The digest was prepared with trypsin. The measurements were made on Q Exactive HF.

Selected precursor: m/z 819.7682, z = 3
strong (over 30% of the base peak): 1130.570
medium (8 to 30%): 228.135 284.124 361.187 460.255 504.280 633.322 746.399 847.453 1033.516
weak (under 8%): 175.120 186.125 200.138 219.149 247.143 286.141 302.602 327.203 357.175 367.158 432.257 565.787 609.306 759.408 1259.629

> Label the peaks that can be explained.
y1+	175.120
y4+	504.280
y5+	633.322
y6+	746.399
y7+	847.453
y9+	1033.516
y10+	1130.570
y10++	565.787
y11+	1259.629
b2+	247.143
b3+	361.187
b4+	460.255
b7+	759.408
a2+	219.149
internal-LN-CO	200.138
internal-LN	228.135
internal-EPG	284.124
internal-GEV	286.141
internal-NVI	327.203
internal-NLE	357.175

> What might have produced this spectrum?
VFNVIGEVLNLEPGETIEVTER
Conf.: 0.99
Also possible: none found

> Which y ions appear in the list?
y1, y4, y5, y6, y7, y9, y10 and y11.